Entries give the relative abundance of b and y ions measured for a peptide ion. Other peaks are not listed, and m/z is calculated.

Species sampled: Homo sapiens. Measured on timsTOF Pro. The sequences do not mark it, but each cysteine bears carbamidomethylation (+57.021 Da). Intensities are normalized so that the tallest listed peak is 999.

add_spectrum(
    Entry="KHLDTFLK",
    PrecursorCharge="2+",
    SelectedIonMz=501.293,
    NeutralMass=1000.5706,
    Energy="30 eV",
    data=[(260.197, 999, "y2+"), (379.245, 448, "b3+"), (407.265, 448, "y3+"), (508.313, 983, "y4+"), (595.320, 810, "b5+"), (623.340, 574, "y5+"), (736.424, 385, "y6+"), (742.388, 370, "b6+"), (855.472, 598, "b7+"), (873.483, 661, "y7+")]
)

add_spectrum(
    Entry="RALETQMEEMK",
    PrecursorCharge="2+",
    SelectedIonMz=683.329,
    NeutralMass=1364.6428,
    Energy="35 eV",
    data=[(278.153, 655, "y2+"), (407.196, 999, "y3+"), (470.272, 892, "b4+"), (571.320, 408, "b5+"), (667.279, 591, "y5+"), (699.378, 859, "b6+"), (830.419, 516, "b7+"), (959.461, 752, "b8+"), (1025.428, 752, "y8+"), (1088.504, 956, "b9+"), (1219.545, 988, "b10+")]
)

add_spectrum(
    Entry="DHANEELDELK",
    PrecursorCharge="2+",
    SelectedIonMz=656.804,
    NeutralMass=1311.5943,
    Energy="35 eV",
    data=[(253.093, 449, "b2+"), (324.130, 786, "b3+"), (389.239, 118, "y3+"), (504.266, 471, "y4+"), (617.350, 56, "y5+"), (696.258, 443, "b6+"), (746.393, 202, "y6+"), (809.342, 399, "b7+"), (924.369, 281, "b8+"), (989.479, 505, "y8+"), (1053.412, 258, "b9+"), (1060.516, 999, "y9+")]
)

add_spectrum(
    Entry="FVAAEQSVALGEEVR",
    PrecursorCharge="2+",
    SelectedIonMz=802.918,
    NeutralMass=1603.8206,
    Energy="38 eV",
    data=[(318.181, 675, "b3+"), (389.218, 999, "b4+"), (403.230, 642, "y3+"), (589.294, 596, "y5+"), (646.320, 331, "b6+"), (702.378, 377, "y6+"), (733.352, 728, "b7+"), (773.415, 992, "y7+"), (832.420, 443, "b8+"), (872.484, 556, "y8+"), (959.516, 549, "y9+"), (1073.563, 549, "b11+"), (1087.574, 450, "y10+"), (1216.617, 79, "y11+"), (1287.654, 529, "y12+"), (1331.648, 503, "b13+"), (1358.691, 536, "y13+")]
)